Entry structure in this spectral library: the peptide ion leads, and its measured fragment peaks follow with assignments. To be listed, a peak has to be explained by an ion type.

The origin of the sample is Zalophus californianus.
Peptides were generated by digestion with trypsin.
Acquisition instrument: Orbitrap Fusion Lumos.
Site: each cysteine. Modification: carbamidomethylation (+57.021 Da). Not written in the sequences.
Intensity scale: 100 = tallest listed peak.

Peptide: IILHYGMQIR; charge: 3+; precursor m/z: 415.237
101.071	3	imm(Q)
110.071	62	imm(H)
112.087	3	imm(R-NH3)
136.076	11	imm(Y)
158.093	7	y1-NH3
175.120	22	y1
199.182	47	a2
223.157	12	internal LH-CO
227.177	6	b2
251.152	32	internal LH
260.108	4	internal MQ
271.178	5	y2-NH3
273.136	15	internal HY-CO
288.204	4	y2
301.131	13	internal HY
317.130	4	internal GMQ
352.133	2	internal YGM
364.238	11	internal ILH
399.237	3	y3-NH3
452.730	26	y7++
547.306	4	y4
750.370	5	y6-NH3
767.395	100	y6
904.456	17	y7
Match probability: 99%